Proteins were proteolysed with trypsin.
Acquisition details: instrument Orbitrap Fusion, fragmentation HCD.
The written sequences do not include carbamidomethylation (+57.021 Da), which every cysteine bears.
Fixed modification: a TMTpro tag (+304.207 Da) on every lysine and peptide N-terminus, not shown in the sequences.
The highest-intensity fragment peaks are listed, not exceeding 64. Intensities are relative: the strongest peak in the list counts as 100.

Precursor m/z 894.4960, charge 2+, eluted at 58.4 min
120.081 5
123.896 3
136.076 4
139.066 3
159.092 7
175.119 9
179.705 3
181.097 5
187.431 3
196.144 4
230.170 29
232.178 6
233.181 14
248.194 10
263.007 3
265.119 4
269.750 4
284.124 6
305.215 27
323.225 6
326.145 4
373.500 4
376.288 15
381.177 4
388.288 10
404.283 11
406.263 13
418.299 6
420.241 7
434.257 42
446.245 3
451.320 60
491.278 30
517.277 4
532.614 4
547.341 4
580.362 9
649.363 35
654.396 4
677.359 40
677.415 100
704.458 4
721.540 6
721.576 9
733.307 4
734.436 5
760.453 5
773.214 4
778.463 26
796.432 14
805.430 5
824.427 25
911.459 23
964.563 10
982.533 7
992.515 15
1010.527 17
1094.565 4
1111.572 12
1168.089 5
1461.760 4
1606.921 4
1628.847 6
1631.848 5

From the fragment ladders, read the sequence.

Precursor: m/z 894.4960; charge: 2+; neutral mass: 1786.977 Da.

The y-ion series, read from the C-terminus, with a start of 19.018 (water plus a proton):
y1 451.320: +432.302 = K(+304.21)
y2 580.362: +129.042 = E
y3 677.415: +97.053 = P
y4 778.463: +101.048 = T
y6 964.563: +186.100 = a gap that may be S + V (this step gives no order)
From: last y ion; to: whole peptide (MH+); difference: 823.42 = a gap (residues unknown)

b series, N-terminal residue first, counted from a proton (1.007):
b1 434.257: +433.250 = E with the terminal +304.21
b2 491.278: +57.021 = G
b3 677.359: +186.081 = W
b4 824.427: +147.068 = F
b5 911.459: +87.032 = S
b6 1010.527: +99.068 = V
b7 1111.572: +101.045 = T
Remainder from the last b ion to MH+ minus water: 658.40 = a gap (residues unknown)

The peptide comes out as EGWFSVTPEK, calculated mass 1786.975 Da.

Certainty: high, 99%
What each peak is:
y1 +K: 451.320
y2 +E: 580.362
y3 +P: 677.415
y4 +T: 778.463
y6 +SV: 964.563
y8++ +WF: 649.363
b1 +E: 434.257
b2 +G: 491.278
b3 +W: 677.359
b4 +F: 824.427
b5 +S: 911.459
b6 +V: 1010.527
b7 +T: 1111.572
y4-H2O: 760.453
b6-H2O: 992.515
a1: 406.263
a4: 796.432
a6: 982.533
imm F: 120.081
imm W: 159.092
tag ion: 305.215